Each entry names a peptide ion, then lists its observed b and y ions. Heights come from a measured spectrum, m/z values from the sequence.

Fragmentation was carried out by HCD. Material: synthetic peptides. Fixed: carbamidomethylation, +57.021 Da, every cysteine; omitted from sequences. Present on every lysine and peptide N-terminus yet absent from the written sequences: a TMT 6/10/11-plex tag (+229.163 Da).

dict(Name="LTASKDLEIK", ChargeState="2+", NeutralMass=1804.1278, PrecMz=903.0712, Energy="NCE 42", mass_to_charge=[343.254,376.276,444.302,489.360,515.339,537.832,594.374,602.371,618.402,645.905,658.895,681.424,715.437,731.486,731.948,846.513,959.629,1074.656,1187.740,1203.771,1290.803,1316.783,1361.840,1429.867,1462.888], RelativeIntensity=[58,100,45,55,30,26,6,22,20,6,14,6,5,45,6,16,11,58,10,4,7,28,4,4,5], assignment=["b1","y1","b2","y2","b3","b6++","b7++","b4","y3","y7++","b8++","y8++","b9++","y4","y9++","y5","b5","b6","b7","y6","y7","b8","y8","b9","y9"])

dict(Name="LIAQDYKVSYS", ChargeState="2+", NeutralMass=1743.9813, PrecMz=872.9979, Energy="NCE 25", mass_to_charge=[343.254,456.338,645.895,695.429,738.945,770.461,820.477,975.535], RelativeIntensity=[33,33,33,67,67,67,100,33], assignment=["b1","b2","b7++","b8++","b9++","b5","b10++","y6"])

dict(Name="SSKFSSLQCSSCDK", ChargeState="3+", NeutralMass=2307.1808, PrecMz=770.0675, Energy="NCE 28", mass_to_charge=[317.202,376.276,381.250,454.784,491.303,493.218,498.300,541.816,598.358,651.333,662.387,738.365,742.403,785.919,825.397,829.435,909.450,966.963,985.428,996.500,1082.625,1113.487], RelativeIntensity=[5,79,11,5,16,5,21,47,58,21,100,53,63,47,37,16,5,47,37,5,5,11], assignment=["b1","y1","b3++","b4++","y2","y6++","b5++","b6++","b7++","y3","b8++","y4","b9++","b10++","y5","b11++","b12++","b13++","y6","y13++","b6","y7"])

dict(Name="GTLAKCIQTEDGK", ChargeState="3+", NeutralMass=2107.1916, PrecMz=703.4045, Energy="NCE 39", mass_to_charge=[287.192,376.276,388.239,433.297,465.313,501.323,545.328,548.324,572.361,601.870,665.899,677.367,716.423,768.926,778.414,780.945,804.445,838.458,906.473,911.511,1019.557,1179.588], RelativeIntensity=[12,12,21,100,18,20,40,22,19,19,22,23,7,7,29,8,7,24,14,4,7,7], assignment=["b1","y1","b2","y2","b5++","b3","b6++","y3","b4","b7++","b8++","y4","b9++","y9++","y5","b10++","y10++","b11++","y6","y12++","y7","y8"])

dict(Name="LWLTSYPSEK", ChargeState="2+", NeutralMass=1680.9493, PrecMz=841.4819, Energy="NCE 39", mass_to_charge=[343.254,376.276,505.318,529.334,592.350,642.418,689.403,743.465,830.497,852.466,939.498,993.561,1040.546,1153.630,1177.646,1339.710], RelativeIntensity=[96,40,11,58,8,32,100,20,20,16,15,8,18,7,1,6], assignment=["b1","y1","y2","b2","y3","b3","y4","b4","b5","y5","y6","b6","y7","y8","b8","y9"])

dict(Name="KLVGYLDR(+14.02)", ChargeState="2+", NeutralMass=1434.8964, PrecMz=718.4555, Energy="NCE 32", mass_to_charge=[189.135,304.162,417.246,428.805,510.336,566.878,580.309,587.428,624.392,637.330,700.512,736.399,799.581,849.483,856.602,1019.665,1132.749,1247.776], RelativeIntensity=[100,3,1,2,9,8,2,14,39,7,8,6,8,8,2,3,2,36], assignment=["y1","y2","y3","b4++","b5++","b6++","y4","b1","b7++","y5","b2","y6","b3","y7","b4","b5","b6","b7"])

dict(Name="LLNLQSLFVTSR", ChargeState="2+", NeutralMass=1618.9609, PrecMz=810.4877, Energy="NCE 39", mass_to_charge=[175.119,262.151,343.254,363.199,456.338,462.267,570.381,609.336,683.465,722.420,809.452,811.524,898.556,937.510,1011.640,1050.594,1158.708,1164.637,1257.777,1277.721,1445.857], RelativeIntensity=[38,11,100,13,45,9,55,11,26,9,19,22,33,24,26,22,16,35,5,48,8], assignment=["y1","y2","b1","y3","b2","y4","b3","y5","b4","y6","y7","b5","b6","y8","b7","y9","b8","y10","b9","y11","b11"])